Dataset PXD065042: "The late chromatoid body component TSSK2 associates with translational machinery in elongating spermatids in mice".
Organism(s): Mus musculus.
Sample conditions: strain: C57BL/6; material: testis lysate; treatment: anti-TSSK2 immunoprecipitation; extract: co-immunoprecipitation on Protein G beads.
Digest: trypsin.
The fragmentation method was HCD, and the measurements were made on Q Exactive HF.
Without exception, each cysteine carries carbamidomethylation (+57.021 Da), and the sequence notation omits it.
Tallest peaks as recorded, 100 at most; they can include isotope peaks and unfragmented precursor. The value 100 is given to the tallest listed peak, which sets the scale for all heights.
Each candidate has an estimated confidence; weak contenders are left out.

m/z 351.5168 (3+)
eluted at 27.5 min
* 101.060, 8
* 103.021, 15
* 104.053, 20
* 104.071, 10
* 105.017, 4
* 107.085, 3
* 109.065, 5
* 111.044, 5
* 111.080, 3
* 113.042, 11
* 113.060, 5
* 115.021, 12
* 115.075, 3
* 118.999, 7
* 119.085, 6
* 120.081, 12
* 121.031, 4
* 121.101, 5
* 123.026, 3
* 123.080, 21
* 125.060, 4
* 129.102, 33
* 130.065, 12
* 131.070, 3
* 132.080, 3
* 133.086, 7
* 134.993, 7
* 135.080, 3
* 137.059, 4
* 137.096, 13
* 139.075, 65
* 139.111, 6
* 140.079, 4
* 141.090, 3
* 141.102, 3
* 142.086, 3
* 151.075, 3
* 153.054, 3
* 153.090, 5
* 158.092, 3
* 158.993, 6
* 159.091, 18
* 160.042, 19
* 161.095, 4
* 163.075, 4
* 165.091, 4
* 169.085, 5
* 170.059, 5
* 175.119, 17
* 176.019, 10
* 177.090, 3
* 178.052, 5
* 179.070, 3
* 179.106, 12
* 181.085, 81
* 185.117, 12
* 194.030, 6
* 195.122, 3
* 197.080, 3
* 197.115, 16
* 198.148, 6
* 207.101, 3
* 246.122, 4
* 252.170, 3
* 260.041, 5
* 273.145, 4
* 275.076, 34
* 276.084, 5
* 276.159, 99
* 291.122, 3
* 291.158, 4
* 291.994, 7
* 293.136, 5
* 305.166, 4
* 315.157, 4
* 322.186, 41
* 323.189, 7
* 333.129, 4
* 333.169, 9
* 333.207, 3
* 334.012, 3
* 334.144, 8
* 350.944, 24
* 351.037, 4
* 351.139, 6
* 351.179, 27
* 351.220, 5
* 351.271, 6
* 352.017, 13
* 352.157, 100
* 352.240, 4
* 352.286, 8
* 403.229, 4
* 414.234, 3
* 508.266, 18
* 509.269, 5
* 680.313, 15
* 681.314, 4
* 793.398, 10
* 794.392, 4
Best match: MKLGDWFR, probability 99%
Modifications: none; Calculated monoisotopic mass: 1051.5273 Da; Precursor error: +1.2 ppm; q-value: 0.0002; Species: Mus musculus; Measured neutral mass: 1051.529 Da; Stretches of unproven order: M1-K2, G4-D5
Fragment annotation: y2 = 322.19, M immonium = 104.05, W immonium = 159.09, y3 = 508.27, y1 = 175.12, y5 = 680.31, F immonium = 120.08, y6 = 793.40, y2 iso1 = 323.19, y3 iso1 = 509.27, y3-17^2 = 246.12, y5 iso1 = 681.31, y1-17 = 158.09